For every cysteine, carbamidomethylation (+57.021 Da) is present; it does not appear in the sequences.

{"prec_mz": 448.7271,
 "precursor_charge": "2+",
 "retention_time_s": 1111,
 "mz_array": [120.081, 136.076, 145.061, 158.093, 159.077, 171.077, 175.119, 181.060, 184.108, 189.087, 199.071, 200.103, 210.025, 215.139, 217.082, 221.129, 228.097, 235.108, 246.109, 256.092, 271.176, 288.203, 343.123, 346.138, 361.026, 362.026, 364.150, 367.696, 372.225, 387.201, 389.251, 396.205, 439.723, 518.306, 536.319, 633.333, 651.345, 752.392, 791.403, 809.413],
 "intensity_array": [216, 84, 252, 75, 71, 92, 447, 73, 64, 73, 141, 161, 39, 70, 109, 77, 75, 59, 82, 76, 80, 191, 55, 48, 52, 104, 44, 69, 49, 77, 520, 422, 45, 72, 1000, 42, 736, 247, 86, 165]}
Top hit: SGTDFTLR, probability 0.99
Elemental formula: C38H61N11O14
Theoretical neutral mass: 895.4399 Da
Share of listed intensity explained: 85%
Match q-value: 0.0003
Measured neutral mass: 895.440 Da
Peptide ends: one end was not made by the enzyme
Order not fixed by the main ion series: none
Labelled peaks: imm. F 120.081, b2+ 145.061, y1-NH3+ 158.093, internal GT 159.077, y1+ 175.119, internal TD-CO 189.087, internal TD-H2O 199.071, internal TL 215.139, internal TD 217.082, b3-H2O+ 228.097, b3+ 246.109, y2-NH3+ 271.176, y2+ 288.203, b4-H2O+ 343.123, internal TDF-H2O 346.138, internal TDF 364.150, y6-H2O++ 367.696, y3-NH3+ 372.225, y3+ 389.251, y7-H2O++ 396.205, p-H2O++ 439.723, y4-H2O+ 518.306, y4+ 536.319, y5-H2O+ 633.333, y5+ 651.345, y6+ 752.392, y7-H2O+ 791.403, y7+ 809.413

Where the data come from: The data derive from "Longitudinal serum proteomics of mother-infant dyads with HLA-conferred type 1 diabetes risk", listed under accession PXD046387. Taxon: Homo sapiens. Recorded for this sample: material: cord blood serum; clinical group: HLA-conferred type 1 diabetes risk; time: birth. Protease for the digest: trypsin. Setup: Q Exactive HF, HCD.